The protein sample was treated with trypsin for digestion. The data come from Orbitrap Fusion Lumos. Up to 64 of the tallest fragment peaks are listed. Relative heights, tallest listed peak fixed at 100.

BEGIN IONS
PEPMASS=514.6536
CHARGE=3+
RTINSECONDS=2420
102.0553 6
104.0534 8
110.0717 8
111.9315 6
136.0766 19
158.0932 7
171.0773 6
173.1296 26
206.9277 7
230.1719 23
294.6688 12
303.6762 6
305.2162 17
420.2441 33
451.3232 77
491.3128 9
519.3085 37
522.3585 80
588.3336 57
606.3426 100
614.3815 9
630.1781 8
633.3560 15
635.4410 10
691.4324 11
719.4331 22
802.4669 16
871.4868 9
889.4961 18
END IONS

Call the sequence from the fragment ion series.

Charge 3+ and m/z 514.6536 put the neutral mass of the precursor at 1540.939 Da.

y series, read from the C-terminus, starting from water plus a proton (19.018):
y1 451.3232: +432.3054 = K(+304.21)
y2 522.3585: +71.0353 = A
y3 635.4410: +113.0825 = L/I
End of the y ladder to MH+: 906.51 = an unresolved gap

Stepping through the b ions from the N-terminus, beginning from a proton (1.007):
b1 420.2441: +419.2368 = D with the terminal +304.21
b2 519.3085: +99.0644 = V
b3 606.3426: +87.0341 = S
b4 719.4331: +113.0905 = L/I

Between the cleavages of b 719.4331 and y 635.4410, by the precursor mass: 188.08 = maybe G + M, or S + T; order not shown

That gives [TMTpro]-DVSL[gap 188.08]LAK[TMTpro]; these steps do not settle the rest. L is written for L/I.

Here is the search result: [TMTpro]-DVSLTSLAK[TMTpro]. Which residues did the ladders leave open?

188.08 = TS (calculated 188.080)
Calculated mass 1540.932 Da; observed 1540.939 Da.

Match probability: 0.99
Annotation:
m/z 305.2162: tag ion
m/z 420.2441: b1
m/z 451.3232: y1
m/z 491.3128: a2
m/z 519.3085: b2
m/z 522.3585: y2
m/z 588.3336: b3-H2O
m/z 606.3426: b3
m/z 635.4410: y3
m/z 691.4324: a4
m/z 719.4331: b4
m/z 802.4669: b5-H2O
m/z 889.4961: b6-H2O